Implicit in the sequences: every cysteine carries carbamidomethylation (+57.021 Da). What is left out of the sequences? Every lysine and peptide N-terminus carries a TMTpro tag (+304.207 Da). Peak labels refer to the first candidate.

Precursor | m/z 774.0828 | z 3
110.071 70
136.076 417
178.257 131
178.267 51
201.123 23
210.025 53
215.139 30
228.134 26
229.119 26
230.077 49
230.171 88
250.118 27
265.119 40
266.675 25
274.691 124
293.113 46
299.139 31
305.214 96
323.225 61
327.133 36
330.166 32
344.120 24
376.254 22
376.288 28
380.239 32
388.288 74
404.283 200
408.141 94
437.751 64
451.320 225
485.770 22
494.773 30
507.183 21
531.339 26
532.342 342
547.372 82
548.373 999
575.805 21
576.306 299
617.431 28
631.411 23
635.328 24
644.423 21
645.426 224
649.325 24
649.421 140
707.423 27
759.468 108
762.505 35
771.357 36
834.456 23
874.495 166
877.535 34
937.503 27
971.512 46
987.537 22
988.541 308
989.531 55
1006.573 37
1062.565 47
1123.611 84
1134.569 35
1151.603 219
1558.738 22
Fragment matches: 136.076 is imm. Y, 201.123 is internal-DL-CO, 215.139 is internal-LT, 228.134 is internal-IN, 229.119 is internal-DL, 230.077 is internal-ND, 265.119 is internal-YE-CO, 274.691 is y_2++, 293.113 is internal-YE, 299.139 is internal-YY-CO, 305.214 is tag ion, 327.133 is internal-YY, 330.166 is internal-DLT, 344.120 is internal-NDN, 376.288 is a_1+, 404.283 is b_1+, 408.141 is internal-YED, 451.320 is y_1+, 507.183 is internal-NDNY, 532.342 is b_2+, 548.373 is y_2+, 617.431 is a_3+, 631.411 is y_3-H2O+, 645.426 is b_3+, 649.421 is y_3+, 759.468 is b_4+, 762.505 is y_4+, 874.495 is b_5+, 877.535 is y_5+, 971.512 is b_6-NH3+, 988.541 is b_6+, 1006.573 is y_6+, 1123.611 is a_7+, 1134.569 is b_7-NH3+, 1151.603 is b_7+, 1558.738 is b_10+
Best match: VQINDNYYEDLTPK
Conf.: confident
Elemental formula: C92[13C]14H164N20[15N]4O33
Theoretical neutral mass: 2319.2244 Da
Backbone bonds with an ion: 13 of 13
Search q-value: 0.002
Source protein: NADH dehydrogenase [ubiquinone] flavoprotein 2, mitochondrial (Ndufv2, Q9D6J6)
Protein positions: 185-198
Species: Mus musculus
Precursor neutral mass: 2319.227 Da
Specificity: one end was not made by the enzyme
Order taken from the database: none

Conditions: The biological material was derived from Mus musculus. Sample details: material: heart. Enzymatic digestion was performed using trypsin. Setup: Orbitrap Fusion Lumos, HCD.